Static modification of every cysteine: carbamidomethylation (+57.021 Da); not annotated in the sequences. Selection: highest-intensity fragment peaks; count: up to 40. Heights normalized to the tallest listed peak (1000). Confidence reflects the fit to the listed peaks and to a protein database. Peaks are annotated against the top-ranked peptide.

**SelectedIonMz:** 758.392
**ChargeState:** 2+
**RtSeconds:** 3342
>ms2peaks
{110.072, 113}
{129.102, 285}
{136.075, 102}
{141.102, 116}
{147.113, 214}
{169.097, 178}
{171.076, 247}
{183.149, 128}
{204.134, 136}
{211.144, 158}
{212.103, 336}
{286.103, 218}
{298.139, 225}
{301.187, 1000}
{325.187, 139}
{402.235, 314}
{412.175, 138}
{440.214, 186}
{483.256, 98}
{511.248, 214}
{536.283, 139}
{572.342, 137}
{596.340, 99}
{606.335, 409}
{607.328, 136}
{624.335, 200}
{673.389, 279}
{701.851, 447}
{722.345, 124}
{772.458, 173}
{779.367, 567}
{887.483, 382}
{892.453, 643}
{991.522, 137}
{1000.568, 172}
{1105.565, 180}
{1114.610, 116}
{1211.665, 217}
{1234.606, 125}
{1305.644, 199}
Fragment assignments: 129.102 [y1-H2O], 147.113 [y1], 183.149 [a2], 211.144 [b2], 298.139 [PAE internal], 511.248 [PAENV internal], 536.283 [y5], 596.340 [a6], 624.335 [b6], 701.851 [y14²⁺], 722.345 [y7], 779.367 [y8], 892.453 [y9], 991.522 [y10], 1105.565 [y11], 1234.606 [y12], 1305.644 [y13]
Top hit: IPAENVLGGEGQGFK
Match probability: 0.99
Monoisotopic mass: 1514.7729 Da; Explained intensity: 43%; Bonds covered: 10 of 14; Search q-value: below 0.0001; Source protein: Very long-chain specific acyl-CoA dehydrogenase, mitochondrial (A0A7M7G2G8); Species: Nasonia vitripennis; Residues the ladder does not order: G9-E10, G11-F14
Likely interfering peptide: STDPNLDVTGLTPGK, 2+, precursor 757.89. Ions: 204.134 [y2], 301.187 [y3], 402.235 [y4], 572.342 [y6], 673.389 [y7], 772.458 [y8], 887.483 [y9], 1000.568 [y10], 1114.610 [y11], 1211.665 [y12]

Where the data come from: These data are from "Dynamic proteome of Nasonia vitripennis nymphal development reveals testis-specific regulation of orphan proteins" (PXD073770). Sample from Nasonia vitripennis. Enzymatic digestion was performed using trypsin. The instrument used was Q Exactive HF.